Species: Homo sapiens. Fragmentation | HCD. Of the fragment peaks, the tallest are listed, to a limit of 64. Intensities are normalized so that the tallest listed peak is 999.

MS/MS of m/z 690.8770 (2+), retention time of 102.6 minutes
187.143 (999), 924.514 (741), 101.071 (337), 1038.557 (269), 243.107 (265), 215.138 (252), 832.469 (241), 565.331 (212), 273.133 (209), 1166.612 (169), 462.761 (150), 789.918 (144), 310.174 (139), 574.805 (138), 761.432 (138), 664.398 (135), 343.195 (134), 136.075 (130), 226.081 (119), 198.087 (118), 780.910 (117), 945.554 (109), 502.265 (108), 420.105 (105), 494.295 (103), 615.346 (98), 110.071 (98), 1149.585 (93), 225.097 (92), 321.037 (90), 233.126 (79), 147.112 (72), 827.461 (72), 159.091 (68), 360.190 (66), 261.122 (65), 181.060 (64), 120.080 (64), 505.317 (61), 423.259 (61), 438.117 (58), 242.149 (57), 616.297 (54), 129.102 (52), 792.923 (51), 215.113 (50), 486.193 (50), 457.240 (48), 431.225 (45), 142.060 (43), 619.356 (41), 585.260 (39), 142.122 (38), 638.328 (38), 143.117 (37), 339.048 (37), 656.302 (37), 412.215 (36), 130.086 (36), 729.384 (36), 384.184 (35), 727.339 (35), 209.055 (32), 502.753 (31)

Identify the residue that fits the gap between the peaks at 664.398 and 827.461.
Subtraction gives 163.063, which matches the residue mass of tyrosine (Y) (163.063).

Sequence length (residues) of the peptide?
It has 12 residues.

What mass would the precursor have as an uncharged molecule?
From (m/z − 1.00728) × 2 we get 1379.739 Da.

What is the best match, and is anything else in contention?
* TIQNPYVAALYK (99%)

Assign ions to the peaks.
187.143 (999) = a2, 924.514 (741) = y8, 101.071 (337) = imm(Q), 1038.557 (269) = y9, 243.107 (265) = int QN, 215.138 (252) = b2, 832.469 (241) = unknown, 565.331 (212) = y5, 273.133 (209) = unknown, 1166.612 (169) = y10, 462.761 (150) = y8^2+, 789.918 (144) = unknown, 310.174 (139) = y2, 574.805 (138) = unknown, 761.432 (138) = unknown, 664.398 (135) = y6, 343.195 (134) = b3, 136.075 (130) = imm(Y), 226.081 (119) = unknown, 198.087 (118) = unknown, 780.910 (117) = unknown, 945.554 (109) = unknown, 502.265 (108) = int PYVAA, 420.105 (105) = unknown, 494.295 (103) = y4, 615.346 (98) = int PYVAAL, 110.071 (98) = unknown, 1149.585 (93) = y10-17, 225.097 (92) = unknown, 321.037 (90) = unknown, 233.126 (79) = int PY-28, 147.112 (72) = y1, 827.461 (72) = y7, 159.091 (68) = unknown, 360.190 (66) = int PYV, 261.122 (65) = int PY, 181.060 (64) = unknown, 120.080 (64) = unknown, 505.317 (61) = unknown, 423.259 (61) = y3, 438.117 (58) = unknown, 242.149 (57) = int IQ, 616.297 (54) = unknown, 129.102 (52) = y1-18, 792.923 (51) = unknown, 215.113 (50) = int QN-28, 486.193 (50) = unknown, 457.240 (48) = b4, 431.225 (45) = int PYVA, 142.060 (43) = unknown, 619.356 (41) = unknown, 585.260 (39) = unknown, 142.122 (38) = unknown, 638.328 (38) = unknown, 143.117 (37) = unknown, 339.048 (37) = unknown, 656.302 (37) = unknown, 412.215 (36) = unknown, 130.086 (36) = y1-17, 729.384 (36) = unknown, 384.184 (35) = unknown, 727.339 (35) = unknown, 209.055 (32) = unknown, 502.753 (31) = unknown

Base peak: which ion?
m/z 187.143 is labelled a2, which refers to the first 2 residues (TI), charge 1+, minus CO.